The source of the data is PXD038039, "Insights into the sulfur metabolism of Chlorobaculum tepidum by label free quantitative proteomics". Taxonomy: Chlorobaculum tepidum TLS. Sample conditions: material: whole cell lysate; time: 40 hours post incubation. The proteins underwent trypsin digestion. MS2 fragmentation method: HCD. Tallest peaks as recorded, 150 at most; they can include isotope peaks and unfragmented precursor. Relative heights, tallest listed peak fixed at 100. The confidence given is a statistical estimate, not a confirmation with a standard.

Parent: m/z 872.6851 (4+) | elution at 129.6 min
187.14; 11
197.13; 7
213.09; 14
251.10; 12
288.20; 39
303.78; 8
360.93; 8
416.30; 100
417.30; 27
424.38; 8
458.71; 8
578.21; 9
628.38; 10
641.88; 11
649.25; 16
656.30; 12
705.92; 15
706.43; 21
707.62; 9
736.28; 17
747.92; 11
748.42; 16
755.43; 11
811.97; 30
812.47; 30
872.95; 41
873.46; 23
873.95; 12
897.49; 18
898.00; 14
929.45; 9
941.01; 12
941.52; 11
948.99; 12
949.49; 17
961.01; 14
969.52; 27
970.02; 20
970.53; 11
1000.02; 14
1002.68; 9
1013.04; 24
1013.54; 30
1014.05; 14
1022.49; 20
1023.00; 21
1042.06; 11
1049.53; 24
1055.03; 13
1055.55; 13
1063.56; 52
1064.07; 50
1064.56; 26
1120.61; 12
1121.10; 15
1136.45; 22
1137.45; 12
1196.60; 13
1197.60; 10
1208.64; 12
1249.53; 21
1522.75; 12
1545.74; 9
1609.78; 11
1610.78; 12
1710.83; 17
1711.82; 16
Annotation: y3 +LRK = 416.30; y5 +PD = 628.38; y12^2 = 705.92; y14^2 +PD = 811.97; y16^2 +GN = 897.49; y17^2 +S = 941.01; y18^2 +G = 969.52; y19^2 +S = 1013.04; y20^2 +T = 1063.56; b2 +YS = 251.10; b5 +DDP = 578.21; b6 +A = 649.25; b7 +S = 736.28; b12 = 1136.45; b13 +L = 1249.53; y18-NH3^2 = 961.01; int(DP) = 213.09; y3 13C = 417.30; y12^2 13C = 706.43; y14^2 13C = 812.47; y16^2 13C = 898.00; y17^2 13C = 941.52; y18^2 13C = 970.02; y18^2 13C2 = 970.53; y19^2 13C = 1013.54; y19^2 13C2 = 1014.05; y20^2 13C = 1064.07; y20^2 13C2 = 1064.56; b12 13C = 1137.45
What it could be:
#1 YSDDPASATNGGLITSGSGNPDLEVATLRPDLRK, probability 90%
Modified residues: none; Chemical formula: C147H239N43O55; Precursor error: -3.3 ppm; Explained intensity: 56%; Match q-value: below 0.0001; From protein: Peptidyl-prolyl cis-trans isomerase SurA (surA, Q8KAA2); Residues: 324-357; Precursor neutral mass: 3486.711 Da